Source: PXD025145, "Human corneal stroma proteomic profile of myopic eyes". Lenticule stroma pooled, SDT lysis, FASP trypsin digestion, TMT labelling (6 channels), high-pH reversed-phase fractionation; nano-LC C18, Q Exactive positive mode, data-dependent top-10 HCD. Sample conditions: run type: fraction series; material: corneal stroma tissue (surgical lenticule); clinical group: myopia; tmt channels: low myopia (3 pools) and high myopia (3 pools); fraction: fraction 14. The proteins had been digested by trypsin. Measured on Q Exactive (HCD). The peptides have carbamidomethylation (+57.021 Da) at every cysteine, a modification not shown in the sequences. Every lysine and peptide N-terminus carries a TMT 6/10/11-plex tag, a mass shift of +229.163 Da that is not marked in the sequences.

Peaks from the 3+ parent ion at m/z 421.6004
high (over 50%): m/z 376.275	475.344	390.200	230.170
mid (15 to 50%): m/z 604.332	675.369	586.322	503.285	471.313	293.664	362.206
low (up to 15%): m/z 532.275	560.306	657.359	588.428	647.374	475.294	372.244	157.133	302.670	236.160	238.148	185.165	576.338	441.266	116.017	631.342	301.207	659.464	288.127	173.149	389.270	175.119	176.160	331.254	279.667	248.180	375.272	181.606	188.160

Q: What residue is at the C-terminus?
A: K, that is, lysine.

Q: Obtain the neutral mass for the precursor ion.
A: It is 1261.779 Da, since (m/z − 1.00728) × 3 gives that value.

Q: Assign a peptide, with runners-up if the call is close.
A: CLTAIVK
How sure: confident, 99%

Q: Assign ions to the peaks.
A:
230.17 → tag ion
362.21 → a1
372.24 → y5-17^2
376.28 → y1
390.20 → b1
475.29 → a2
475.34 → y2
503.29 → b2
576.34 → a3
586.32 → b3-18
588.43 → y3
604.33 → b3
647.37 → a4
657.36 → b4-18
659.46 → y4
675.37 → b4